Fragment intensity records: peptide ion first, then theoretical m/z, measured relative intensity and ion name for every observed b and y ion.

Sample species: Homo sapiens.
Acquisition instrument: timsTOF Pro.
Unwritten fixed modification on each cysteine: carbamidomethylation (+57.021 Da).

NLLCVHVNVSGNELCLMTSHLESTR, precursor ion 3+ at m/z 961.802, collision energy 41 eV
228.134 57 b(2)
492.241 25 y(4)
531.256 41 y(9)++
600.317 35 b(5)
605.325 100 y(5)
654.330 55 b(12)++
718.851 49 b(13)++
724.355 35 y(12)++
737.376 27 b(6)
742.384 36 y(6)
829.416 33 y(7)
836.445 30 b(7)
930.464 48 y(8)
950.488 17 b(8)
1024.480 32 y(18)++
1049.556 21 b(9)
1061.504 25 y(9)
1136.588 48 b(10)
1142.544 47 y(20)++
1174.589 10 y(10)
1193.609 38 b(11)
1307.652 46 b(12)
1328.636 21 y(23)++
1334.619 12 y(11)

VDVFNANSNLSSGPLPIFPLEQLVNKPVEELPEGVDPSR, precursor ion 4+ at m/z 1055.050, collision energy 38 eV
359.204 46 y(3)
428.712 100 y(8)++
461.239 90 b(4)
485.254 84 y(9)++
573.299 59 y(5)
575.282 97 b(5)
630.321 68 y(6)
759.363 68 y(7)
760.362 40 b(7)
833.426 13 y(15)++
847.394 41 b(8)
856.416 74 y(8)
882.960 76 y(16)++
969.500 18 y(9)
1124.595 87 y(20)++
1173.121 75 y(21)++
1305.607 32 b(13)
1351.724 10 y(24)++
1624.846 93 b(30)++

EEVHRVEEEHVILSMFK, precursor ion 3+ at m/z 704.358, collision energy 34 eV
440.220 100 b(7)++
504.741 60 b(8)++
569.262 58 b(9)++
637.792 68 b(10)++
730.876 64 y(12)++
738.422 51 y(6)
837.490 8 y(7)
879.432 6 b(7)
1008.474 42 b(8)
1137.517 42 b(9)

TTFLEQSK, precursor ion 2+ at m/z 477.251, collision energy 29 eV
362.203 36 y(3)
491.246 89 y(4)
604.330 42 y(5)
751.398 100 y(6)
852.446 47 y(7)

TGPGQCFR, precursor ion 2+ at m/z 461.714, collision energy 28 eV
322.187 83 y(2)
482.218 56 y(3)
610.277 14 y(4)
667.298 100 y(5)
748.308 62 b(7)
764.351 45 y(6)
821.372 91 y(7)

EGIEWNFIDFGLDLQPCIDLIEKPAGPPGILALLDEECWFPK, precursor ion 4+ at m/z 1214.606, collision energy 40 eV
391.234 81 y(3)
729.320 82 b(6)
737.344 10 y(5)
1104.500 10 b(9)
1110.456 48 y(8)
1184.106 80 y(21)++
1223.540 52 y(9)
1251.568 100 b(10)
1336.624 94 y(10)
1520.745 51 y(12)
1539.788 100 y(27)++

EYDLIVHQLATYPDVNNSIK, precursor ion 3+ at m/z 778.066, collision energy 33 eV
443.735 63 y(8)++
521.224 41 b(4)
525.267 51 y(9)++
556.293 26 b(9)++
575.315 47 y(5)
591.811 100 b(10)++
634.308 45 b(5)
642.335 55 b(11)++
674.383 29 y(6)
789.410 39 y(7)
870.436 23 b(7)
886.463 85 y(8)
998.494 46 b(8)
1020.542 38 y(18)++
1049.526 34 y(9)
1093.542 30 b(19)++
1150.574 15 y(10)
1221.611 26 y(11)
1283.663 45 b(11)

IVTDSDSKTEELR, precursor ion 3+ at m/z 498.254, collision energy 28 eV
288.203 64 y(2)
417.246 37 y(3)
532.765 63 y(9)++
590.278 61 y(10)++
640.802 100 y(11)++
647.336 27 y(5)
775.431 44 y(6)
862.463 40 y(7)
977.490 47 y(8)
1064.522 38 y(9)
1179.549 15 y(10)